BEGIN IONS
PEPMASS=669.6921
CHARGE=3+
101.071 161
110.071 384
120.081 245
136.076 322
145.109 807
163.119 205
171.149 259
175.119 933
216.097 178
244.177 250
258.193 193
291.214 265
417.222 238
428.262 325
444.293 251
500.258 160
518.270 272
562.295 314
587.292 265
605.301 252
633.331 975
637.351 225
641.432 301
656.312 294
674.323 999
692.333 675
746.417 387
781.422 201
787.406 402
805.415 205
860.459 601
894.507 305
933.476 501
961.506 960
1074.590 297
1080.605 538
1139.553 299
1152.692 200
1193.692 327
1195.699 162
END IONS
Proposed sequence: (itraq4)-ASNTSSLQITNIANATTR
Certainty: 99%
Also possible: none
Modifications: an iTRAQ 4-plex tag on the N-terminus; Chemical formula: C79[13C]3H143N26[15N]O31; Precursor error: +1.5 ppm; Matched intensity: 63%; Bond coverage: 12 of 17; Precursor neutral mass: 2006.054 Da; Specificity: one end was not made by the enzyme
Annotation:
imm. Q	101.071
tag ion	145.109
y1	175.119
int(NT)	216.097
b3	417.222
b4-H2O	500.258
b4	518.270
y5	562.295
b5-H2O	587.292
b5	605.301
y6	633.331
b6-H2O	674.323
b6	692.333
y7	746.417
b7-H2O	787.406
b7	805.415
y8	860.459
b8	933.476
y9	961.506
y10	1074.590

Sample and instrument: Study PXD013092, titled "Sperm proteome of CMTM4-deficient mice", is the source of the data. Species: Mus musculus. Conditions of this sample: material: sperm; itraq mix: Cmtm4 knockout and wild type. enzyme=trypsin. Spectra from Q Exactive.